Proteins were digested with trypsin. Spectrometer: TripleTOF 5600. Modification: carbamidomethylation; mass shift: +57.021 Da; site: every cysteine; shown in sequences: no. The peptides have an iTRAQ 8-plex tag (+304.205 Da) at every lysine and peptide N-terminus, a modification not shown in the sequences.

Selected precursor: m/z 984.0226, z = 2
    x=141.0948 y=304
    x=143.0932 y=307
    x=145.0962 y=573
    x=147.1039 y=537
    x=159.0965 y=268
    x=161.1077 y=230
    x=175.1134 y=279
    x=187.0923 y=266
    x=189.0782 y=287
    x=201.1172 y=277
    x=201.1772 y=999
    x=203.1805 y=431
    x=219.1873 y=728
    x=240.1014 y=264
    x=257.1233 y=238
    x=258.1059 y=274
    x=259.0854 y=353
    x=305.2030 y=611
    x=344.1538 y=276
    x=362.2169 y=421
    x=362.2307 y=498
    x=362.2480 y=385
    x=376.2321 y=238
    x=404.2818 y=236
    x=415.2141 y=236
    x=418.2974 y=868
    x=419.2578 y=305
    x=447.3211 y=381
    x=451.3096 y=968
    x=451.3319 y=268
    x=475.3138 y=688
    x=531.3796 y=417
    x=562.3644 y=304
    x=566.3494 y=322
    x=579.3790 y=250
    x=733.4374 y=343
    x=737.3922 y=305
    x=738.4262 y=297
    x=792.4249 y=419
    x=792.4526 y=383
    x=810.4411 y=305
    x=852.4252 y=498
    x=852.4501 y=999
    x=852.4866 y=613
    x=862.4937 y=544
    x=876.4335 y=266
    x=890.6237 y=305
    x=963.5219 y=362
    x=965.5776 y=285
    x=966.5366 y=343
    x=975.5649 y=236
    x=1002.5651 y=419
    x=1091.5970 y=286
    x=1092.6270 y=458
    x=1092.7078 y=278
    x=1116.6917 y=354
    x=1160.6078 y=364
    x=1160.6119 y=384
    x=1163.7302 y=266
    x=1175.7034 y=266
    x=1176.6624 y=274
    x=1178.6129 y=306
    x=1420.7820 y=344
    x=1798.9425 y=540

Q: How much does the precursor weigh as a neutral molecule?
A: 1966.031 Da, calculated as (m/z − 1.00728) × 2.

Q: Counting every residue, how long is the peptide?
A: 12 amino acid residues.

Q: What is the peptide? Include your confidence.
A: GLFDDLPLPEDK, probability 99%

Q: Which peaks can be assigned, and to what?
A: 362.2307 (b1), 447.3211 (a2), 451.3096 (y1), 475.3138 (b2), 566.3494 (y2), 737.3922 (b4), 792.4526 (y4), 852.4501 (b5), 1002.5651 (y6)